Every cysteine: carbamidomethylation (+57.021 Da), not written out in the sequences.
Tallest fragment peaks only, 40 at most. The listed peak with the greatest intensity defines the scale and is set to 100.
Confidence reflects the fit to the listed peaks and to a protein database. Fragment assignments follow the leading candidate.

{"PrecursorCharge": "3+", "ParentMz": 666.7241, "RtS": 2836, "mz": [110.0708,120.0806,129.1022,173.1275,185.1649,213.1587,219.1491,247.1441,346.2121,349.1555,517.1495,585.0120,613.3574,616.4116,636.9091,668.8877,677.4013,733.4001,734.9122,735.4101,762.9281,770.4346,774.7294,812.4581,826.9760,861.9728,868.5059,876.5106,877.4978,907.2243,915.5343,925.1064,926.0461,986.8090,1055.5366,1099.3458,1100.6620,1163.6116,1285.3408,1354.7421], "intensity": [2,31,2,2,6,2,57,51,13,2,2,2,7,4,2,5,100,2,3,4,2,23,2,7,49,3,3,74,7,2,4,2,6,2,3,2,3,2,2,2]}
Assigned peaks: 677.4013 is y12++, 876.5106 is y16++, 219.1491 is a2, 247.1441 is b2, 826.9760 is y15++, 120.0806 is imm(F), 770.4346 is y14++, 346.2121 is b3, 185.1649 is internal VL-CO, 926.0461 is y17++, 668.8877 is y12-NH3++, 616.4116 is y5, 735.4101 is y13++ isotope, 734.9122 is y13++, 129.1022 is y1-H2O, 213.1587 is internal VL
ID: FVVLADPRQAGIDSLLRK
Confidence: fairly high
Next best: none close
PTMs: none
Monoisotopic mass: 1997.1422 Da
Precursor mass error: +4.1 ppm
Source protein: Trafficking protein particle complex subunit 4 (TRAPPC4, Q9Y296)
Location: 155-172
Neutral mass: 1997.150 Da
Residues whose order the peaks leave open: P7-D13, S14-K18

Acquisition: Species of origin: Homo sapiens. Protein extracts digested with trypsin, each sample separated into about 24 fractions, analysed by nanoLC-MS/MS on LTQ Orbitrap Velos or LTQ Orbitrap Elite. The protein sample was treated with trypsin for digestion. Peptide fragmentation: HCD.